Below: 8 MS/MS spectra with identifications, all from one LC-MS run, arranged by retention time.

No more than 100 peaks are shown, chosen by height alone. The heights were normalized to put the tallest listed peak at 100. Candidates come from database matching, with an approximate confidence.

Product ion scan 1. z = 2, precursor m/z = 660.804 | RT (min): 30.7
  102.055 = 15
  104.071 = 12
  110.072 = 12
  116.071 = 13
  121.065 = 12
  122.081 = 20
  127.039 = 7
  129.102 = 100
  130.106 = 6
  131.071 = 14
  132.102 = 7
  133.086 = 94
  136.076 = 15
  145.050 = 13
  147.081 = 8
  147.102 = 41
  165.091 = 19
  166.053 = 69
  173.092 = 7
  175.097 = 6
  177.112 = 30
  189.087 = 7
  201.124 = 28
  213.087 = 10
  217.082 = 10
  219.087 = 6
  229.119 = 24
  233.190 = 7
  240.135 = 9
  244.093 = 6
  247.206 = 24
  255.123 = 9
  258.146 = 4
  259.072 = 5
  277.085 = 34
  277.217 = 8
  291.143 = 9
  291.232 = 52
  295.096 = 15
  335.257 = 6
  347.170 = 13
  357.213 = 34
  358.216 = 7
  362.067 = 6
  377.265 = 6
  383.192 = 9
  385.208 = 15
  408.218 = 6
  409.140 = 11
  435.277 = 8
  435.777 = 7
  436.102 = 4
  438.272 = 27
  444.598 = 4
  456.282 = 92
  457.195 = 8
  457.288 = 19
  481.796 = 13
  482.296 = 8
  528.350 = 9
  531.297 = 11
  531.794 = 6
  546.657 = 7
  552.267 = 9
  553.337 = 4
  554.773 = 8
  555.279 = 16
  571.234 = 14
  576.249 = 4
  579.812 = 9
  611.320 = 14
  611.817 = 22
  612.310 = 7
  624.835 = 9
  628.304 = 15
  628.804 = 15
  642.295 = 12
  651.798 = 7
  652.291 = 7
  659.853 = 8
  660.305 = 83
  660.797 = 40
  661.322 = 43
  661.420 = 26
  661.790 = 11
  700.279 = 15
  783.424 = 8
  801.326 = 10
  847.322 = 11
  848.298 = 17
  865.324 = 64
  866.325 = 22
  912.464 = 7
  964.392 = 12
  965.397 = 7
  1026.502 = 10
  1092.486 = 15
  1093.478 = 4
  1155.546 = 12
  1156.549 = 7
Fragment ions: 166.05 = y1 +M(+15.99) | 295.10 = y2 +E | 409.14 = y3 +N | 865.32 = y7 | 964.39 = y8 +V | 1092.49 = y9 +K | 229.12 = b2 +VE | 357.21 = b3 +K | 456.28 = b4 +V | 553.34 = b5 +P | 783.42 = b7 +TE | 912.46 = b8 +E | 1026.50 = b9 +N | 1155.55 = b10 +E | 277.09 = y2-H2O | 801.33 = y7-CH4SO | 847.32 = y7-H2O | 848.30 = y7-NH3 | 438.27 = b4-H2O | 201.12 = a2 | 628.80 = p-CH4SO++ | 651.80 = p-H2O++ | 652.29 = p-NH3++ | 457.20 = PTEE internal | 571.23 = PTEEN internal | 700.28 = PTEENE internal | 102.06 = immonium E | 358.22 = b3 isotope | 457.29 = b4 isotope | 866.33 = y7 isotope | 965.40 = y8 isotope | 1156.55 = b10 isotope
Call: VEKVPTEENEM(+15.99) 0.99
Modifications: oxidation on M11
Calculated monoisotopic mass: 1319.5915 Da
Share of listed intensity explained: 37%
Bonds covered: 8 of 10
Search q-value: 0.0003
Organism: Homo sapiens
Precursor neutral mass: 1319.593 Da
Stretches of unproven order: V1-E2, T6-E7

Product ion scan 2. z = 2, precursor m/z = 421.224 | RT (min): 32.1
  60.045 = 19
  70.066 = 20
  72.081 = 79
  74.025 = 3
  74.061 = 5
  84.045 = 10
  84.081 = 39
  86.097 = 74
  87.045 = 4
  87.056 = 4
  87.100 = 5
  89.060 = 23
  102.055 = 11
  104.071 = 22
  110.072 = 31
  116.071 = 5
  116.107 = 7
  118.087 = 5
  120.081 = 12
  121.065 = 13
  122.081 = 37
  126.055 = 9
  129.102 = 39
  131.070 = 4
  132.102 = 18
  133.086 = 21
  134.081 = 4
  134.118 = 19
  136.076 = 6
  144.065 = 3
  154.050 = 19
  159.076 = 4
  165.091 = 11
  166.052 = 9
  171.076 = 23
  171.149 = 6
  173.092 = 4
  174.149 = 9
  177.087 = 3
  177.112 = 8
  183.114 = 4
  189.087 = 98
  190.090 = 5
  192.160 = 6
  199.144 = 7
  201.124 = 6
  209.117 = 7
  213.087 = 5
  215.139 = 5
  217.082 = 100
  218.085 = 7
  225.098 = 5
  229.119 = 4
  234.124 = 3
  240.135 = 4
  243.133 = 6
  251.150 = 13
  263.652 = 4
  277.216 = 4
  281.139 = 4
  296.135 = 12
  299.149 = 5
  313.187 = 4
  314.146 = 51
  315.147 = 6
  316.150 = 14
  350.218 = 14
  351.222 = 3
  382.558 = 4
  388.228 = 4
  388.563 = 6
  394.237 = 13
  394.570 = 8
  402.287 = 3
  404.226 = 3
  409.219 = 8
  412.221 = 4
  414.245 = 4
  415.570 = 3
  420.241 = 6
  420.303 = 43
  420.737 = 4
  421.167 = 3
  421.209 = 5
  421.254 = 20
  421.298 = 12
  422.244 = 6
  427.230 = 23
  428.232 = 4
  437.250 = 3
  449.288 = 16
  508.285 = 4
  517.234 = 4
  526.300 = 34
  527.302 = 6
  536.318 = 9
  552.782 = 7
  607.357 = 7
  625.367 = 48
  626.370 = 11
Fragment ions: 177.09 = y2 +SA | 314.15 = y3 +H | 427.23 = y4 +I | 526.30 = y5 +V | 263.65 = y5++ | 625.37 = y6 +V | 313.19 = y6++ | 217.08 = b2 +SE | 316.15 = b3 +V | 159.08 = y2-H2O | 296.14 = y3-H2O | 409.22 = y4-H2O | 508.29 = y5-H2O | 607.36 = y6-H2O | 60.05 = a1 | 189.09 = a2 | 412.22 = p-H2O++ | 171.15 = VV-CO internal | 199.14 = VV internal | 201.12 = EV-CO internal | 225.10 = HS internal | 229.12 = EV internal | 251.15 = IH internal | 350.22 = VIH internal | 437.25 = VIHS internal | 449.29 = VVIH internal | 72.08 = immonium V | 84.05 = immonium E-H2O | 86.10 = immonium L/I | 102.06 = immonium E | 110.07 = immonium H | 87.10 = immonium L/I isotope | 190.09 = a2 isotope | 218.09 = b2 isotope | 315.15 = y3 isotope | 351.22 = VIH internal isotope | 428.23 = y4 isotope | 527.30 = y5 isotope | 626.37 = y6 isotope
Call: SEVVIHSA 0.99
Modifications: none
Calculated monoisotopic mass: 840.4341 Da
Share of listed intensity explained: 55%
Bonds covered: 5 of 7
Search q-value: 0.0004
Organism: Homo sapiens
Precursor neutral mass: 840.433 Da
Stretches of unproven order: S1-E2, S7-A8

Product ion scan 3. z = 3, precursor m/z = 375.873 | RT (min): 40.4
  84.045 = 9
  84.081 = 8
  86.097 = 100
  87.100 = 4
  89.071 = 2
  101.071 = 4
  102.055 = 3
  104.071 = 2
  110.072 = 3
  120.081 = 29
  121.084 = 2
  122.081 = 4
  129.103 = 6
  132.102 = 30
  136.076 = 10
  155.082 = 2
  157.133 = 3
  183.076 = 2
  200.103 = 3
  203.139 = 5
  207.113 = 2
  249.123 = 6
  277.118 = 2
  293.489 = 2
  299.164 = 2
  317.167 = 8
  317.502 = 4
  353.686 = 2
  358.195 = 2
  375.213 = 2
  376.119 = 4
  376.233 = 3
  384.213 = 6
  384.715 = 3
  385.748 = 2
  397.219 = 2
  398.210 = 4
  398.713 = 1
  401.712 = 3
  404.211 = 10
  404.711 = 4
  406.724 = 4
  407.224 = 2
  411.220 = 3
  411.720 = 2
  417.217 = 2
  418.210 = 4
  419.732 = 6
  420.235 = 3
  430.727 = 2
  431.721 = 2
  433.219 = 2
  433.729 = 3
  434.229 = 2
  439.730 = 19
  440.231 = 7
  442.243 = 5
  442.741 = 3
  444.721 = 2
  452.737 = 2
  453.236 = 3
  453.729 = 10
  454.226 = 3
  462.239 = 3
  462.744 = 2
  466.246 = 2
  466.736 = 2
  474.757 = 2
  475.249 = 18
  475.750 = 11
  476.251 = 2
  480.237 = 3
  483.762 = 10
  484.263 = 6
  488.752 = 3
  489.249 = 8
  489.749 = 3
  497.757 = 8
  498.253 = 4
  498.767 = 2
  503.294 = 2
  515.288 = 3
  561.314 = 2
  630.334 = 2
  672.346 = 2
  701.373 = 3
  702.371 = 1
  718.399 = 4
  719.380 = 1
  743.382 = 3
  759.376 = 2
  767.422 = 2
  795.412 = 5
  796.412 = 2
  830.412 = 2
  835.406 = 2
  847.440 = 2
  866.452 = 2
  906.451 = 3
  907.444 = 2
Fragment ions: 132.10 = y1 +I | 203.14 = y2 +A | 277.12 = b2 +FE | 433.22 = b3 +R | 561.31 = b4 +K | 795.41 = b6 +YA | 398.21 = b6++ | 462.24 = b7++ +Q | 497.76 = b8++ +A | 353.69 = b5-H2O++ | 906.45 = b7-NH3 | 453.24 = b7-H2O++ | 453.73 = b7-NH3++ | 488.75 = b8-H2O++ | 489.25 = b8-NH3++ | 249.12 = a2 | 767.42 = a6 | 200.10 = AQ internal | 84.05 = immonium E-H2O | 84.08 = immonium K-NH3 | 86.10 = immonium L/I | 101.07 = immonium Q | 102.06 = immonium E | 120.08 = immonium F | 136.08 = immonium Y | 87.10 = immonium L/I isotope | 121.08 = immonium F isotope | 398.71 = b6++ isotope | 462.74 = b7++ isotope | 489.75 = b8-NH3++ isotope | 796.41 = b6 isotope
Call: FERKYAQAI 0.99
Modifications: none
Calculated monoisotopic mass: 1124.5978 Da
Share of listed intensity explained: 53%
Bonds covered: 6 of 8
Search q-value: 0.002
Organism: Homo sapiens
Precursor neutral mass: 1124.597 Da
Stretches of unproven order: F1-E2, Y5-A6

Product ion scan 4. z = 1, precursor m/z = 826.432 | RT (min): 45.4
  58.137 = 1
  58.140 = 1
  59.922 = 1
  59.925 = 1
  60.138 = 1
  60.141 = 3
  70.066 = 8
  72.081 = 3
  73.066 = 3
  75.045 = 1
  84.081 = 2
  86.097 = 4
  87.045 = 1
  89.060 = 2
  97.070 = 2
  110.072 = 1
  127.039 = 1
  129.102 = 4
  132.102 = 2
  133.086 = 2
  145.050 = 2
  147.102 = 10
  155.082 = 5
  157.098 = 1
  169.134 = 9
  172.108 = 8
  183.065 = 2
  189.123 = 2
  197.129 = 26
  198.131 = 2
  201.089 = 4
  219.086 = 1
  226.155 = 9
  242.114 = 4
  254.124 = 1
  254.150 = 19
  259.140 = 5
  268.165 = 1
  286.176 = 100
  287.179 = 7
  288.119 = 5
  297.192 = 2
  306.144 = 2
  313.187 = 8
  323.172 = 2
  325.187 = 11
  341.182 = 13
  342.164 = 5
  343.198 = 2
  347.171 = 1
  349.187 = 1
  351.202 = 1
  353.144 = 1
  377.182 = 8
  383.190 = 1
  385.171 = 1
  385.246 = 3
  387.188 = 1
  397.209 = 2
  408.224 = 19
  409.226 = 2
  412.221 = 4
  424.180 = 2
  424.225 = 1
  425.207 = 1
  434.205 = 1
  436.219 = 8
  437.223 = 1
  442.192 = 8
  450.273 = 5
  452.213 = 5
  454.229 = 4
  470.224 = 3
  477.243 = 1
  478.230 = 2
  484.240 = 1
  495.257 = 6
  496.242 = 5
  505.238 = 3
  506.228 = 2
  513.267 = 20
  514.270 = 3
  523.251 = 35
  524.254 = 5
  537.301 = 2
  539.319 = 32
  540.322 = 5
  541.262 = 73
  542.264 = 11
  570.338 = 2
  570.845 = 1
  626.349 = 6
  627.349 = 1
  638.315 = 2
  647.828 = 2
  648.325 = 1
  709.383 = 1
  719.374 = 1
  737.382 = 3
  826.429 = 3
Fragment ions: 189.12 = y2 +VA | 286.18 = y3 +P | 385.25 = y4 +V | 539.32 = y6 +PG | 626.35 = y7 +S | 201.09 = b2 +AE | 288.12 = b3 +S | 385.17 = b4 +P | 442.19 = b5 +G | 541.26 = b6 +V | 638.32 = b7 +P | 737.38 = b8 +V | 268.17 = y3-H2O | 424.18 = b5-H2O | 523.25 = b6-H2O | 719.37 = b8-H2O | 513.27 = a6 | 709.38 = a8 | 826.43 = p | 129.10 = GV-CO internal | 155.08 = PG internal | 157.10 = GV internal | 169.13 = VP-CO internal | 197.13 = VP internal | 242.11 = SPG internal | 254.15 = PGV internal | 341.18 = SPGV internal | 351.20 = PGVP internal | 450.27 = PGVPV internal | 70.07 = immonium P | 72.08 = immonium V | 198.13 = VP internal isotope | 287.18 = y3 isotope | 514.27 = a6 isotope | 524.25 = b6-H2O isotope | 540.32 = y6 isotope | 542.26 = b6 isotope | 627.35 = y7 isotope
Call: AESPGVPVA 0.99
Modifications: none
Calculated monoisotopic mass: 825.4232 Da
Share of listed intensity explained: 70%
Bonds covered: 7 of 8
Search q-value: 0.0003
Organism: Homo sapiens
Precursor neutral mass: 825.425 Da
Stretches of unproven order: A1-E2

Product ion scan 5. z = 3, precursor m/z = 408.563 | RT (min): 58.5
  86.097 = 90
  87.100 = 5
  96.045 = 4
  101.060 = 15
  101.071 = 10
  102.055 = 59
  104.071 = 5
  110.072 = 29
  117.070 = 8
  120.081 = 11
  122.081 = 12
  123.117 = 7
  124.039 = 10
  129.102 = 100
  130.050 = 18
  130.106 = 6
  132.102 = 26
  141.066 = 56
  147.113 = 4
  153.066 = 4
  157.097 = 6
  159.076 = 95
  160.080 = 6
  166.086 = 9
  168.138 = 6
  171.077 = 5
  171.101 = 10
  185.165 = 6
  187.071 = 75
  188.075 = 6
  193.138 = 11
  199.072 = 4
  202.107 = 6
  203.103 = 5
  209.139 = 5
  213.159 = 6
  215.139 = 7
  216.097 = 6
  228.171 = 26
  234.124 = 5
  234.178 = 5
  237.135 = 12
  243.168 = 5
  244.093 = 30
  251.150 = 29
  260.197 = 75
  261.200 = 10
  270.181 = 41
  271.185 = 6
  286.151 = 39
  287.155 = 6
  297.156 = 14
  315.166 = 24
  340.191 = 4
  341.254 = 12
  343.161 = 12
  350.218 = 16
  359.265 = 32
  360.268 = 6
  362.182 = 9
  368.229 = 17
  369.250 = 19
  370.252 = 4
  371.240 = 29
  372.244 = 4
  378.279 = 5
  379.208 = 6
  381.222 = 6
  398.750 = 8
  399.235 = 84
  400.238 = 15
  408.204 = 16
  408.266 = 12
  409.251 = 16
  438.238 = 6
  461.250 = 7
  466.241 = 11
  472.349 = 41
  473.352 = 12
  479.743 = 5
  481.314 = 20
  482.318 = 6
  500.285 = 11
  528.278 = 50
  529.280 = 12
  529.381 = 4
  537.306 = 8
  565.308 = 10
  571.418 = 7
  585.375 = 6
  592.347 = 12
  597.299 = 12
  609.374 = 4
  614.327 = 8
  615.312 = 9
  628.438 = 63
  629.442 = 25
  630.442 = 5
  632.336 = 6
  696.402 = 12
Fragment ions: 132.10 = y1 +L | 368.23 = y3 +HV | 481.31 = y4 +L | 609.37 = y5 +Q | 696.40 = y6 +S | 286.15 = b2 +RE | 399.24 = b3 +L | 528.28 = b4 +E | 615.31 = b5 +S | 213.16 = y2-H2O | 350.22 = y3-H2O | 592.35 = y5-NH3 | 340.19 = y6-NH3++ | 381.22 = b3-H2O | 597.30 = b5-H2O | 371.24 = a3 | 500.29 = a4 | 379.21 = QLH internal | 466.24 = SQLH internal | 86.10 = immonium L/I | 101.07 = immonium Q | 102.06 = immonium E | 110.07 = immonium H | 87.10 = immonium L/I isotope | 287.16 = b2 isotope | 372.24 = a3 isotope | 400.24 = b3 isotope | 482.32 = y4 isotope | 529.28 = b4 isotope
Call: RELESQLHVL 0.99
Modifications: none
Calculated monoisotopic mass: 1222.6670 Da
Share of listed intensity explained: 34%
Bonds covered: 7 of 9
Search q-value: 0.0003
Organism: Homo sapiens
Precursor neutral mass: 1222.667 Da
Stretches of unproven order: R1-E2, H8-V9
Further peaks fit a co-eluting peptide: GEGVIVKI, charge 2, m/z 407.76; its peaks: 187.07 = b2 | 244.09 = b3 | 260.20 = y2 | 343.16 = b4 | 359.27 = y3 | 472.35 = y4 | 571.42 = y5 | 628.44 = y6

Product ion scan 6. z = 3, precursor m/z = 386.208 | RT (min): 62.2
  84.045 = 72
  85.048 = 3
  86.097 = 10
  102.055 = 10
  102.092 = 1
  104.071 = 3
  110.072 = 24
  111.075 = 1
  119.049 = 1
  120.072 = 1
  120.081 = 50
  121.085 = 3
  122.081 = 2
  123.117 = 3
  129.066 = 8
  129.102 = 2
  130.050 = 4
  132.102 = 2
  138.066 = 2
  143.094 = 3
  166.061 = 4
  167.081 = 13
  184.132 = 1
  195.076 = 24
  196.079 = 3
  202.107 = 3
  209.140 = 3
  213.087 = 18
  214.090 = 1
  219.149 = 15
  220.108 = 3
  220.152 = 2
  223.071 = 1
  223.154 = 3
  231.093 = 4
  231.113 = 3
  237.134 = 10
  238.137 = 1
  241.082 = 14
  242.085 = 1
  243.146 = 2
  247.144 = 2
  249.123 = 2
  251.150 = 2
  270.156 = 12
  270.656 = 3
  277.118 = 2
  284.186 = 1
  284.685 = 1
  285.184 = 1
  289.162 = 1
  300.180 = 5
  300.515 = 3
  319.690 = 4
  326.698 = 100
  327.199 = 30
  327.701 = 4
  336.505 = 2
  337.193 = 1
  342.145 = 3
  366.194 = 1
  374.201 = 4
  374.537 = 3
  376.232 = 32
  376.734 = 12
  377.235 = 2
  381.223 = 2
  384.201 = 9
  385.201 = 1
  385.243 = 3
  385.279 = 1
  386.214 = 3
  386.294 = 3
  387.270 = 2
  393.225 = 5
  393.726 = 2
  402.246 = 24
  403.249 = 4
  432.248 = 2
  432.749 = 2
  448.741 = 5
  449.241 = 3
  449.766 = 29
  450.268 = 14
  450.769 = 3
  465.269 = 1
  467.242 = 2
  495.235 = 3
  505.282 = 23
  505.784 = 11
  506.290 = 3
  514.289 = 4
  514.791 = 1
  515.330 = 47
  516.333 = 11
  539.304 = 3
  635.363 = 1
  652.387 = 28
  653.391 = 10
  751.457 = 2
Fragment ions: 132.10 = y1 +L | 402.25 = y3 +NR | 515.33 = y4 +I | 652.39 = y5 +H | 326.70 = y5++ | 751.46 = y6 +V | 376.23 = y6++ | 449.77 = y7++ +F | 300.18 = y7+++ | 514.29 = y8++ +E | 635.36 = y5-NH3 | 505.28 = y8-H2O++ | 241.08 = b2-H2O | 102.06 = a1 | 209.14 = VH-CO internal | 219.15 = FV-CO internal | 223.15 = HI-CO internal | 237.13 = VH internal | 247.14 = FV internal | 249.12 = EF-CO internal | 251.15 = HI internal | 277.12 = EF internal | 384.20 = FVH internal | 84.05 = immonium E-H2O | 86.10 = immonium L/I | 110.07 = immonium H | 120.08 = immonium F | 85.05 = immonium E-H2O isotope | 111.08 = immonium H isotope | 121.09 = immonium F isotope | 220.15 = FV-CO internal isotope | 238.14 = VH internal isotope | 242.09 = b2-H2O isotope | 300.52 = y7+++ isotope | 327.20 = y5++ isotope | 327.70 = y5++ 2nd isotope | 376.73 = y6++ isotope | 377.24 = y6++ 2nd isotope | 385.20 = FVH internal isotope | 403.25 = y3 isotope | 450.27 = y7++ isotope | 450.77 = y7++ 2nd isotope | 505.78 = y8-H2O++ isotope | 506.29 = y8-H2O++ 2nd isotope | 514.79 = y8++ isotope | 516.33 = y4 isotope | 653.39 = y5 isotope
Call: EEFVHINRL 0.99
Modifications: none
Calculated monoisotopic mass: 1155.6037 Da
Share of listed intensity explained: 77%
Bonds covered: 7 of 8
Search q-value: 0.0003
Organism: Homo sapiens
Precursor neutral mass: 1155.602 Da
Stretches of unproven order: N7-R8

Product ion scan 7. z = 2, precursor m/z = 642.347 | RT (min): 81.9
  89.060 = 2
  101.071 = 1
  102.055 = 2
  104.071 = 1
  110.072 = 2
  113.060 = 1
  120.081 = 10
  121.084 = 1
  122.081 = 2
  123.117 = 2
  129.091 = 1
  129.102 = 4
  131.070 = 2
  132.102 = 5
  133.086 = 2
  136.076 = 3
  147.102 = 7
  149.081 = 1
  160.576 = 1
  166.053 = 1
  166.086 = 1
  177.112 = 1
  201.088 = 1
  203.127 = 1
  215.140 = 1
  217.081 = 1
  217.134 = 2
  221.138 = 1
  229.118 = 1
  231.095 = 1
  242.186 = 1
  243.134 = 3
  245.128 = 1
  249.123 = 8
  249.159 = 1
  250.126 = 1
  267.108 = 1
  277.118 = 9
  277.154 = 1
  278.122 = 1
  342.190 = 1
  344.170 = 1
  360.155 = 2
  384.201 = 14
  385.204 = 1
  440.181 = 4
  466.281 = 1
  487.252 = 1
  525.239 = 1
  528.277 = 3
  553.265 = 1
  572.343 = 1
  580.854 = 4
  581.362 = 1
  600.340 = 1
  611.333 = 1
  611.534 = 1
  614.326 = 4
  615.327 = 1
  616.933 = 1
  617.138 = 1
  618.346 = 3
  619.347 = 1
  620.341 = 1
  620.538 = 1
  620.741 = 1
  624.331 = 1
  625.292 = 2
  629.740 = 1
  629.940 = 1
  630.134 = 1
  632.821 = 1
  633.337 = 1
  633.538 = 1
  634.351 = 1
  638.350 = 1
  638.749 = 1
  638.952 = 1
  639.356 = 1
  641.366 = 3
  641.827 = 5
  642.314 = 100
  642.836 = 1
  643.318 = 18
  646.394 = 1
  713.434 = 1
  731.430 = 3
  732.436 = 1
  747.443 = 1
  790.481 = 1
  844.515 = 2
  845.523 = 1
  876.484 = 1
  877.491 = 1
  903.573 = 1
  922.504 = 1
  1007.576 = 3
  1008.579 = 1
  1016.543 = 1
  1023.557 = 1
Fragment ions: 132.10 = y1 +L | 618.35 = y5 | 731.43 = y6 +L | 844.52 = y7 +L | 1007.58 = y8 +Y | 277.12 = b2 +FE | 440.18 = b3 +Y | 553.27 = b4 +L | 922.50 = b7 +LKQ | 1023.56 = b8 +T | 243.13 = y2-H2O | 600.34 = y5-H2O | 249.12 = a2 | 633.34 = p-H2O++ | 487.25 = KQTE internal | 101.07 = immonium Q | 102.06 = immonium E | 120.08 = immonium F | 136.08 = immonium Y | 121.08 = immonium F isotope | 250.13 = a2 isotope | 278.12 = b2 isotope | 619.35 = y5 isotope | 732.44 = y6 isotope | 845.52 = y7 isotope | 1008.58 = y8 isotope
Call: FEYLLKQTEL 0.99
Modifications: none
Calculated monoisotopic mass: 1282.6809 Da
Share of listed intensity explained: 22%
Bonds covered: 7 of 9
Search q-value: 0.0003
Organism: Homo sapiens
Precursor neutral mass: 1282.679 Da
Stretches of unproven order: F1-E2, K6-Q7

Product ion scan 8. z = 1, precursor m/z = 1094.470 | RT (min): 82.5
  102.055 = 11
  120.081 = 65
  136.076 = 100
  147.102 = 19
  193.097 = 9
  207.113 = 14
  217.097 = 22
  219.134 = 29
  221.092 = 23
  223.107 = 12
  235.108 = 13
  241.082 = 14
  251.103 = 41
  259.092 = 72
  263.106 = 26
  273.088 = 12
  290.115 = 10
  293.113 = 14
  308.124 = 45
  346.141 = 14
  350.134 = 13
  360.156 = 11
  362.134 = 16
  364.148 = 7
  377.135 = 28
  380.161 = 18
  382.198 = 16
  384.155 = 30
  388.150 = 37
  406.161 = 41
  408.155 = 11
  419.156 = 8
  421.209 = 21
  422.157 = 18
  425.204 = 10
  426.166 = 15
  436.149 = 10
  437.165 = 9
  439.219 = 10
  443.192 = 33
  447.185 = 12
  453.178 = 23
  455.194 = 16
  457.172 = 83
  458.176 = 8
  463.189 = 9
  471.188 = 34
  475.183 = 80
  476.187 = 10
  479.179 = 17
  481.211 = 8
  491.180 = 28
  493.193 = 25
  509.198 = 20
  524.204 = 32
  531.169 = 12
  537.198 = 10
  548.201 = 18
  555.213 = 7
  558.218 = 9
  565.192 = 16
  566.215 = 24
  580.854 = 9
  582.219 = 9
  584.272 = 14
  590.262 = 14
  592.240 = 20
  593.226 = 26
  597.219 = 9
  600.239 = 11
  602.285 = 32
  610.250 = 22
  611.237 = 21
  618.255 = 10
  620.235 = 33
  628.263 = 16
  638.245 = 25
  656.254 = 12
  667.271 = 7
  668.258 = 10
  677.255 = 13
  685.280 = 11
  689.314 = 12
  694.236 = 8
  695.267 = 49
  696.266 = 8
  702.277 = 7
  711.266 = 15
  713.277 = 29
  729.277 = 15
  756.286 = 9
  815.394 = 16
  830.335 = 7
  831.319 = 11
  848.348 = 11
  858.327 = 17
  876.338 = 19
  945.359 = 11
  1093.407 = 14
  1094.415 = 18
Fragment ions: 219.13 = y2 +SL | 382.20 = y3 +Y | 439.22 = y4 +G | 602.29 = y5 +Y | 689.31 = y6 +S | 259.09 = b2 +EE | 406.16 = b3 +F | 493.19 = b4 +S | 656.25 = b5 +Y | 713.28 = b6 +G | 876.34 = b7 +Y | 421.21 = y4-H2O | 584.27 = y5-H2O | 475.18 = b4-H2O | 638.25 = b5-H2O | 695.27 = b6-H2O | 858.33 = b7-H2O | 945.36 = b8-H2O | 102.06 = a1 | 628.26 = a5 | 685.28 = a6 | 848.35 = a7 | 290.12 = SYG-H2O internal | 308.12 = SYG internal | 346.14 = EFS-H2O internal | 364.15 = EFS internal | 384.16 = YGY internal | 455.19 = FSYG internal | 471.19 = SYGY internal | 120.08 = immonium F | 136.08 = immonium Y | 476.19 = b4-H2O isotope | 696.27 = b6-H2O isotope
Call: EEFSYGYSL 0.99
Modifications: none
Calculated monoisotopic mass: 1093.4604 Da
Share of listed intensity explained: 45%
Bonds covered: 6 of 8
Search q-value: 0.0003
Organism: Homo sapiens
Precursor neutral mass: 1093.463 Da
Stretches of unproven order: S8-L9

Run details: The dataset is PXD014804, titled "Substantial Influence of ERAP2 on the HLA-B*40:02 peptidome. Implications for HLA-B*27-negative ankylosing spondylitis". The sample was obtained from Homo sapiens. Experimental condition: strain: HMy2.C1R transfected with HLA-B*40:02; material: B lymphoblastoid cells; extract: HLA class I-bound peptides (W6/32 immunoaffinity, acid elution). These are peptides measured without any protease digest. Acquisition: HCD on Q Exactive.